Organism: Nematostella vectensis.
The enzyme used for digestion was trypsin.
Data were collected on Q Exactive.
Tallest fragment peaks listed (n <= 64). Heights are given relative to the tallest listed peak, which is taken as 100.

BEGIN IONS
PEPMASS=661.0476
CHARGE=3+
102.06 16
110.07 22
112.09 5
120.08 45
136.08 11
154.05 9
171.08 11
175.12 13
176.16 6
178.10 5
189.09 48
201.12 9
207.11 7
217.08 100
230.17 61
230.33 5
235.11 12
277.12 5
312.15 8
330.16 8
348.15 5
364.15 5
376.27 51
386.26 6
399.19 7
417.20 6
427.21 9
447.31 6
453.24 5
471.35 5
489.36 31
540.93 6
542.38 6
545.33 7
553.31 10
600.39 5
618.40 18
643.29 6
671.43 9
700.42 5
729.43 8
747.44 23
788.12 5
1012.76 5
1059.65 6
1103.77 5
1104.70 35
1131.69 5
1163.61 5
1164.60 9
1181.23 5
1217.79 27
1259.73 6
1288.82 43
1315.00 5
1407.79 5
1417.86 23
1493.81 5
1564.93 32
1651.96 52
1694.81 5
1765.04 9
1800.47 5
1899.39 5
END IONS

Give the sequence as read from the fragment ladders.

The precursor sits at m/z 661.0476 with charge 3+, so the neutral mass is 1980.121 Da.

y series, read from the C-terminus, beginning at water plus a proton (19.018):
y1 376.27: +357.25 = K(+229.16)
y2 489.36: +113.09 = L/I
y3 618.40: +129.04 = E
y4 747.44: +129.04 = E
y5 1104.70: +357.26 = K(+229.16)
y6 1217.79: +113.09 = L/I
y7 1288.82: +71.03 = A
y8 1417.86: +129.04 = E
y9 1564.93: +147.07 = F
y10 1651.96: +87.03 = S
y11 1765.04: +113.08 = L/I
Taking the last y ion from MH+ leaves 216.09 = a gap that could be D + T, or E + S

Take a proton (1.007) as the start and read the b series from the N-terminus:
b2 217.08: +216.07 = a gap that could be D + T, or E + S
b3 330.16: +113.08 = L/I
b4 417.20: +87.04 = S

Reading, N- to C-terminus: [216.07]LSFEALK(+229.16)EELK(+229.16) (unresolved stretches are given as masses). L = Leu or Ile.

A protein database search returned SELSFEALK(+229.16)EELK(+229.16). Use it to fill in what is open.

The gap of 216.07 is SE, calculated 216.075.
Total: 1980.119 Da calculated, 1980.121 Da from the precursor.

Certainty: near certain
Fragment annotation:
| m/z | ion |
|---|---|
| 376.27 | y1 |
| 489.36 | y2 |
| 618.40 | y3 |
| 747.44 | y4 |
| 1104.70 | y5 |
| 1217.79 | y6 |
| 1288.82 | y7 |
| 1417.86 | y8 |
| 1564.93 | y9 |
| 1651.96 | y10 |
| 1765.04 | y11 |
| 217.08 | b2 |
| 330.16 | b3 |
| 417.20 | b4 |
| 471.35 | y2-H2O |
| 600.39 | y3-H2O |
| 729.43 | y4-H2O |
| 700.42 | y8-H2O++ |
| 312.15 | b3-H2O |
| 399.19 | b4-H2O |
| 189.09 | a2 |
| 201.12 | internal LS |
| 207.11 | internal SF-CO |
| 235.11 | internal SF |
| 277.12 | internal FE |
| 348.15 | internal FEA |
| 364.15 | internal SFE |
| 542.38 | internal ALK(+229.16) |
| 671.43 | internal EALK(+229.16) |
| 102.06 | imm. E |
| 120.08 | imm. F |
| 230.17 | intact tag |